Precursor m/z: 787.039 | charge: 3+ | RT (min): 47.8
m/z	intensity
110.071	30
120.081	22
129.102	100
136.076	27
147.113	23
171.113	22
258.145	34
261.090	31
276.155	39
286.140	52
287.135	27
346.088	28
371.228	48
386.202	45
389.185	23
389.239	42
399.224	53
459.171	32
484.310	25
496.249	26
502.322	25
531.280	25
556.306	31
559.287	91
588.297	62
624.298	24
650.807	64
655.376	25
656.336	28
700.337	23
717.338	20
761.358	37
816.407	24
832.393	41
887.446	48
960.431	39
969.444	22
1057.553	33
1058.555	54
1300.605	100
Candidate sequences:
- KMEIIDDDVPSFHAHGYQEK, probability 90%
Elemental formula: C104H155N27O34S
Species: Homo sapiens
Measured neutral mass: 2358.095 Da
Fragment annotation: immonium H = 110.071, immonium F = 120.081, y1-H2O = 129.102, immonium Y = 136.076, y1 = 147.113, y2-H2O = 258.145, y2 = 276.155, internal DDD = 346.088, y3-H2O = 386.202, b3 = 389.185, internal IDDD = 459.171, y5 = 624.298, y11++ = 650.807, y12++ = 700.337, y6 = 761.358, y7 = 832.393, b8 = 960.431, y8 = 969.444, y11 = 1300.605

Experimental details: Taxonomy: Homo sapiens. Conditions of this sample: clinical group: histologically normal; time: adult; material: retina; extract: basic reversed-phase peptide fractionation; method: basic reversed-phase fractionation, LTQ Orbitrap Elite; fraction: 04. The protease used was trypsin. Note that fragmentation was by HCD.